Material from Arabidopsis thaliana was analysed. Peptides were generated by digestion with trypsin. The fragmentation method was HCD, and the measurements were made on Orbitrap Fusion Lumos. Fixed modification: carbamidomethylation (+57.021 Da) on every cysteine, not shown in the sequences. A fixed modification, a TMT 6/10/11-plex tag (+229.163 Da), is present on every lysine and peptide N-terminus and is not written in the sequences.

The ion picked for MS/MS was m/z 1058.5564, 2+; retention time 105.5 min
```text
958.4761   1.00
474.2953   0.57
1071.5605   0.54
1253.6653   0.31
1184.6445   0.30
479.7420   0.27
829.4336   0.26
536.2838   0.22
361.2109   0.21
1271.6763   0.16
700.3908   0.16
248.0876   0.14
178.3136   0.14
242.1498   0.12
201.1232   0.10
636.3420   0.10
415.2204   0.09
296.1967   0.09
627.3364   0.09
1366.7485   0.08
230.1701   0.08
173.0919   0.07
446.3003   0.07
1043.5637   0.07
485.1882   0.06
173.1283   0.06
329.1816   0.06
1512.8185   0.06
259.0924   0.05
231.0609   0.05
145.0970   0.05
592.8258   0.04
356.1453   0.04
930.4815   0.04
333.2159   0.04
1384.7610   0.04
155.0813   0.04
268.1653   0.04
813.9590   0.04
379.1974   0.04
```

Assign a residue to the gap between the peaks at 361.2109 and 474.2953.
Observed 113.0844, residue mass 113.0841, matched to leucine or isoleucine (L/I).

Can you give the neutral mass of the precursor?
First m/z − 1.00728, then × 2: 2115.098 Da.

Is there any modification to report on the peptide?
No, none to report.

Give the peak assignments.
248.0876 [y2+], 361.2109 [b1+], 474.2953 [b2+], 700.3908 [b4+], 829.4336 [b5+], 958.4761 [b6+], 1071.5605 [b7+], 1184.6445 [b8+], 1271.6763 [b9+], 1384.7610 [b10+], 1512.8185 [b11+], 231.0609 [y2-NH3+], 1253.6653 [b9-H2O+], 1366.7485 [b10-H2O+], 333.2159 [a1+], 446.3003 [a2+], 930.4815 [a6+], 1043.5637 [a7+], 145.0970 [internal-AT-CO], 155.0813 [internal-AT-H2O], 173.0919 [internal-AT], 173.1283 [internal-LS-CO], 201.1232 [internal-LS], 242.1498 [internal-LQ], 259.0924 [internal-EE], 329.1816 [internal-SLQ], 356.1453 [internal-PEE], 485.1882 [internal-PEEE], 230.1701 [cleaved tag]

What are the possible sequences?
MIPEEELLSLQLATAND, probability 99%

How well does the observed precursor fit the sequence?
The calculated value is m/z 1058.5559, and the resulting error is +0.5 ppm.

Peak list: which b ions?
b1, b2, b4, b5, b6, b7, b8, b9, b10 and b11.

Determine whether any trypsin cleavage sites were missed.
It has none.

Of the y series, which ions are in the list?
y2.